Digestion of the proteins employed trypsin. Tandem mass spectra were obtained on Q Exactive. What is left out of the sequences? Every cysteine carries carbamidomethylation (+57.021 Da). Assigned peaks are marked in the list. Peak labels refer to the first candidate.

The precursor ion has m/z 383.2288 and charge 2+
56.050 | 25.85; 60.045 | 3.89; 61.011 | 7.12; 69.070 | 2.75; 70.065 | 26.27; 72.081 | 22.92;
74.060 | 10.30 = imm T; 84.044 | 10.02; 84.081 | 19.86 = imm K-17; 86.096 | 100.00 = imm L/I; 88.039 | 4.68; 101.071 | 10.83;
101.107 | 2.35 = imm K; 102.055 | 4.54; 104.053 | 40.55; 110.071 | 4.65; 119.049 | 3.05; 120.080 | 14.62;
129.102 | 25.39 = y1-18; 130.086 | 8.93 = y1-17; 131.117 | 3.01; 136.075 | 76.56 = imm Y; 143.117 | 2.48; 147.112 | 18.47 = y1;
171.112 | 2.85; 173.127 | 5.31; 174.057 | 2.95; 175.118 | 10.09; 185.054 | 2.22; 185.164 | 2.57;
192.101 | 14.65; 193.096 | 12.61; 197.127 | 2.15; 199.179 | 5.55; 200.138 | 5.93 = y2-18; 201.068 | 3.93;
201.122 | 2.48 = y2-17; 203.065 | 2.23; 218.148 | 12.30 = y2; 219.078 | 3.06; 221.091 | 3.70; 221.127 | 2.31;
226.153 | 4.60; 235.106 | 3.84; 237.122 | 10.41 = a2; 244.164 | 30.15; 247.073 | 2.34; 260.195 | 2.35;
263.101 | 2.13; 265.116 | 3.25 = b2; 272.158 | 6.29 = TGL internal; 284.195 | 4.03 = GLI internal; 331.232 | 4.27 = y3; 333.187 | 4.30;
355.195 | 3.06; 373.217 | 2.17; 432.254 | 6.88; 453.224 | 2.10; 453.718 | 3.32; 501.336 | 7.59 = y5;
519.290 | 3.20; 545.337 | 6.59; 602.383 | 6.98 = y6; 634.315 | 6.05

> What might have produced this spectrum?
YTGLIAK (0.98)

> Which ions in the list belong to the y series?
y1, y2, y3, y5 and y6.

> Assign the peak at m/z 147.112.
For m/z 147.112, the assignment is y1: the last residue (K), charge 1+.

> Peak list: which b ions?
b2.